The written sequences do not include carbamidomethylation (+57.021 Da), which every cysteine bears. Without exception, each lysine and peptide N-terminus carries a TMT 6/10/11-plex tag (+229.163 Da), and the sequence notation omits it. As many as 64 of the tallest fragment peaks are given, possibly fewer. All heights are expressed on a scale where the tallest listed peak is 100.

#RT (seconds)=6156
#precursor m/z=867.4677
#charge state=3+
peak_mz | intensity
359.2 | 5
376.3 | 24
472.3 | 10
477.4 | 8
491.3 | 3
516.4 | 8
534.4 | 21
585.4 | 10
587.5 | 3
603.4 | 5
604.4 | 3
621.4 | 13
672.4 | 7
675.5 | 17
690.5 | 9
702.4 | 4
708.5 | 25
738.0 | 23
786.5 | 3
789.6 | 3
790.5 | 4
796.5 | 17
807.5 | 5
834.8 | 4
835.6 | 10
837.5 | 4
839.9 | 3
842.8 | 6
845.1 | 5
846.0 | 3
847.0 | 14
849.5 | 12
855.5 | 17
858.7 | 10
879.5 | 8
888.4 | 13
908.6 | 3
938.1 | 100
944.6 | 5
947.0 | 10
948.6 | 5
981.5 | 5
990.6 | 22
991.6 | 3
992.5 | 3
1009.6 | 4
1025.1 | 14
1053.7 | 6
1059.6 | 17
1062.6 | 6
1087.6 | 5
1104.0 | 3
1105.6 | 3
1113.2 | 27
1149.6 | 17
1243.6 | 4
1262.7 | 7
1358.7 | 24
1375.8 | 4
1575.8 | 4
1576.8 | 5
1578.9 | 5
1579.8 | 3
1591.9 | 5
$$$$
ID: SM(ox)VSENVIQSTAVTTVSSGTK
Estimated confidence: firm, 99%
Elemental formula: C103[13C]8H192N26[15N]2O40S
Calculated monoisotopic mass: 2599.3780 Da
Precursor error: +1.2 ppm
Source protein: Aminoacyl tRNA synthase complex-interacting multifunctional protein 1 (AIMP1, Q12904)
Residues: 90-110
Organism: Homo sapiens
Ion assignments:
ion	m/z
y1-NH3	359.2
y1	376.3
y2	477.4
y3-H2O	516.4
y3	534.4
y4-H2O	603.4
y4	621.4
y12-H2O++	675.5
y5-H2O	690.5
b11-H2O++	702.4
y5	708.5
b12-H2O++	738.0
y6-H2O	789.6
y6-NH3	790.5
y6	807.5
b14++	847.0
b15-H2O++	888.4
y7	908.6
b16-H2O++	938.1
b16++	947.0
b17-H2O++	981.5
b17++	990.6
b7	992.5
y8	1009.6
b18-H2O++	1025.1
b19-H2O++	1053.7
b19++	1062.6
b8-H2O	1087.6
b20-H2O++	1104.0
b8	1105.6
b20++	1113.2
y11-H2O	1262.7
b13	1591.9

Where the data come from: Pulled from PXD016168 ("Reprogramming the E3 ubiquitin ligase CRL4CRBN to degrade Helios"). Source organism: Homo sapiens. Recorded for this sample: run type: fraction series; strain: Jurkat; material: cells; health: T-cell acute lymphoblastic leukemia cell line; time: 4 hours; tmt channels: vehicle (DMSO) x3, ALV1 1 µM, ALV2 1 µM; fraction: 9. Protein digestion was performed with trypsin. MS/MS on Orbitrap Fusion Lumos, fragmentation by CID. Fragment tolerance: 0.5 m/z.